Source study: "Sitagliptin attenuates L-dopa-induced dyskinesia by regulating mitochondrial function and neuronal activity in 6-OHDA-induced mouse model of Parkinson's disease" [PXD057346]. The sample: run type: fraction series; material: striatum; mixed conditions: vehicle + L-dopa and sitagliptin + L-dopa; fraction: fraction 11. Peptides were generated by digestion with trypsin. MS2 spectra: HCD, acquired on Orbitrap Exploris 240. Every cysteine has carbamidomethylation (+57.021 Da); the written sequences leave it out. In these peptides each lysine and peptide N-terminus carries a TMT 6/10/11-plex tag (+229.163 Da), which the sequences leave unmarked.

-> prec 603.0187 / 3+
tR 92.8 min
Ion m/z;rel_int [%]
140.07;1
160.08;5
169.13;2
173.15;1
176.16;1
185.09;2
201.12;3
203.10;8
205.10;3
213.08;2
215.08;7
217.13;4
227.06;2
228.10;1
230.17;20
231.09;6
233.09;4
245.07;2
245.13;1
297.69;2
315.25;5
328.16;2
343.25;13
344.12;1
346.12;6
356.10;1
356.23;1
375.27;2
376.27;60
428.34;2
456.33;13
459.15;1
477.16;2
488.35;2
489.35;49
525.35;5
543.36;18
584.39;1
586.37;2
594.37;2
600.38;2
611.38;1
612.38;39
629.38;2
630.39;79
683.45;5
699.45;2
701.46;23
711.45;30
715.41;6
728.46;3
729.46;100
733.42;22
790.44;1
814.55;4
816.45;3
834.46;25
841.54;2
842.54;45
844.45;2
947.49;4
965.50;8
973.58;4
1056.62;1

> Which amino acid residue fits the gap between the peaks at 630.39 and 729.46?
The spacing comes out at 99.07. That corresponds to valine (V), residue mass 99.07.

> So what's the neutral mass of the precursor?
It is 1806.034 Da, since (m/z − 1.00728) × 3 gives that value.

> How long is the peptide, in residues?
12 residues long.

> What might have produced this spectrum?
IISSVIMTEDIK (99%)

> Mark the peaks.
201.12 int(IS); 203.10 int(TE-CO); 205.10 int(MT-CO); 213.08 int(TE-H2O); 215.08 int(MT-H2O); 217.13 int(IM-CO); 227.06 int(ED-H2O); 230.17 cleaved tag; 231.09 int(TE); 233.09 int(MT); 245.07 int(ED); 245.13 int(IM); 315.25 a1; 343.25 b1; 346.12 int(TED); 376.27 y1; 428.34 a2; 456.33 b2; 477.16 int(MTED); 489.35 y2; 525.35 b3-H2O; 543.36 b3; 586.37 y3-H2O; 612.38 b4-H2O; 630.39 b4; 701.46 a5; 711.45 b5-H2O; 715.41 y4-H2O; 729.46 b5; 733.42 y4; 814.55 a6; 816.45 y5-H2O; 834.46 y5; 842.54 b6; 947.49 y6-H2O; 965.50 y6; 973.58 b7; 1056.62 b8-H2O

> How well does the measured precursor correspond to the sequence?
The calculated m/z is 603.0265, so the error is -13.0 ppm.